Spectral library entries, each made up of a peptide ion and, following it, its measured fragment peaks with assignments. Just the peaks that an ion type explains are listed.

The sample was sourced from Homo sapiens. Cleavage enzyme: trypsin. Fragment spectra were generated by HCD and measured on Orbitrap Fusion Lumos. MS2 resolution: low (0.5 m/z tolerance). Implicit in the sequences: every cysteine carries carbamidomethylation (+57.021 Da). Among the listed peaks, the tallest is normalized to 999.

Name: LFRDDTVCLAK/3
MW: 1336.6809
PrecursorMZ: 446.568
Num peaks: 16
120.19 940 F immonium
129.11 603 y1-H2O
147.13 597 y1
218.22 843 y2
233.21 700 a2
261.18 350 b2
331.24 371 y3
491.27 999 y4
492.23 297 y4 M+1
539.46 378 y9(2+)
612.78 897 y10(2+)
647.30 589 b5
648.27 267 b5 M+1
730.32 377 b6-H2O
748.37 715 b6
749.30 343 b6 M+1
Certainty: 99%